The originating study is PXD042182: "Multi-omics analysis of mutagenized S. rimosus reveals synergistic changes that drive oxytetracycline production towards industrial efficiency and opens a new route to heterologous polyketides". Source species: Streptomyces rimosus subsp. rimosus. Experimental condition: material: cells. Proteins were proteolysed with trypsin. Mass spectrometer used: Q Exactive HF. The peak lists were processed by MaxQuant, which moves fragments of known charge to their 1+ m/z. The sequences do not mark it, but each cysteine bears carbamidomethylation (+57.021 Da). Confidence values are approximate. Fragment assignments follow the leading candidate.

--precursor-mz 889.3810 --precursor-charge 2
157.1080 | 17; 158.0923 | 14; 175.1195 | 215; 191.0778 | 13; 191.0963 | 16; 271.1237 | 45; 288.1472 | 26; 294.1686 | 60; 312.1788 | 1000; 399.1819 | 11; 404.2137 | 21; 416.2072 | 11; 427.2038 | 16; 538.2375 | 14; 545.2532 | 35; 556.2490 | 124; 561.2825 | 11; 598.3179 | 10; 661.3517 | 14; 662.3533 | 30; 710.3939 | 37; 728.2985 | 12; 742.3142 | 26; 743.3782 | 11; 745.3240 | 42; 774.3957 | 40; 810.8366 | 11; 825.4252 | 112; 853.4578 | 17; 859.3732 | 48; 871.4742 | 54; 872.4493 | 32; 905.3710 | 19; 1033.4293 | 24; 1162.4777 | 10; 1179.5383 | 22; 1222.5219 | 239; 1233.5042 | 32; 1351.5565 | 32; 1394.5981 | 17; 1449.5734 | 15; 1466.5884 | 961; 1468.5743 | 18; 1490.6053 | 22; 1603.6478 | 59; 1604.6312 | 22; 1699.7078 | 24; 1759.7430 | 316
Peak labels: y_1 +R at 175.1195, y_2 +H at 312.1788, y_3 +D at 427.2038, y_4 +E at 556.2490, y_6 +AD at 742.3142, y_7 +Y at 905.3710, y_8 +Q at 1033.4293, y_9 +E at 1162.4777, y_10 +A at 1233.5042, y_12 +QE at 1490.6053, b_2 +MR at 288.1472, b_3 +Q at 416.2072, b_4 +E at 545.2532, b_6 +AE at 745.3240, b_10 at 1222.5219, b_11 +E at 1351.5565, b_12 +D at 1466.5884, b_13 +H at 1603.6478, y_1-H2O at 157.1080, y_1-NH3 at 158.0923, y_2-H2O at 294.1686, y_4-H2O at 538.2375, b_2-NH3 at 271.1237, b_3-NH3 at 399.1819, b_6-NH3 at 728.2985, b_12-NH3 at 1449.5734
Candidates:
* MRQEAEQYADEDHR [confident]
Modifications: none | Molecular formula: C71H108N24O28S | Theoretical neutral mass: 1776.7486 Da | Error: -0.6 ppm | Share of listed intensity explained: 77% | Bond coverage: 11 of 13 | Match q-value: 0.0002 | From protein: Chaperone protein DnaK (dnaK1, A0ABY3Z805) | Residues: 486-499 | Neutral mass: 1776.747 Da | Residues whose order the peaks leave open: M1-R2, A9-D10